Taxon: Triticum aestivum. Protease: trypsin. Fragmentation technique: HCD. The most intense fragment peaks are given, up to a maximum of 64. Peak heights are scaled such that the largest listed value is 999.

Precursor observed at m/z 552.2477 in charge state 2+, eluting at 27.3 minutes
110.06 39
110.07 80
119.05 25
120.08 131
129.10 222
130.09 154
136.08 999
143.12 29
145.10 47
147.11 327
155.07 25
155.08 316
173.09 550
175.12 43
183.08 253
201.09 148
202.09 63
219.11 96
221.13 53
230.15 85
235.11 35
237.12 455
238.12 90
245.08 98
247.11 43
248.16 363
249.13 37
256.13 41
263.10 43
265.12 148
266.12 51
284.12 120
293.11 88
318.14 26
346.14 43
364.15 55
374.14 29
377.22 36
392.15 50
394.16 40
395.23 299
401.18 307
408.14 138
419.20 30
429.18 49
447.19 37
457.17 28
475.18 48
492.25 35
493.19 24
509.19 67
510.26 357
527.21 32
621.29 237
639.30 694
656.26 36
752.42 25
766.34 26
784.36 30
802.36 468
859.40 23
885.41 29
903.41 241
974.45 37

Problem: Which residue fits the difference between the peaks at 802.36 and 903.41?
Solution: The distance between the peaks is 101.05, which fits the residue mass of threonine (T), 101.05.

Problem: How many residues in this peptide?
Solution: 9 residues.

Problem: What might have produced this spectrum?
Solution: EATYEDFTK
Match confidence: 0.99

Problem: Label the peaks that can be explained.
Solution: 136.08: immonium Y; 639.30: y_5; 173.09: a_2; 802.36: y_6; 237.12: int. TY-28; 248.16: y_2; 510.26: y_4; 147.11: y_1; 395.23: y_3; 183.08: b_2-18; 903.41: y_7; 621.29: y_5-18; 129.10: y_1-18; 130.09: y_1-17; 265.12: int. TY; 201.09: b_2; 408.14: int. YED; 120.08: immonium F; 284.12: b_3-18; 245.08: int. ED; 293.11: int. YE; 230.15: y_2-18; 509.19: int. TYED; 364.15: int. DFT; 221.13: int. FT-28; 392.15: int. EDF; 247.11: int. TY-18; 263.10: int. DF; 346.14: int. DFT-18; 394.16: int. TYE; 974.45: y_8; 447.19: b_4-18; 249.13: int. FT; 377.22: y_3-18; 235.11: int. DF-28; 492.25: y_4-18; 885.41: y_7-18; 374.14: int. EDF-18; 493.19: int. EDFT

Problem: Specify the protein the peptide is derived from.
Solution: ADF-H domain-containing protein (LOC123105663, A0A1D5ZLT8), residues 49 to 57; number of other genes with the same peptide: 2.

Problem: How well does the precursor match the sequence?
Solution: Error -0.9 ppm vs. calculated m/z 552.2482.

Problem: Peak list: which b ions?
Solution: b2.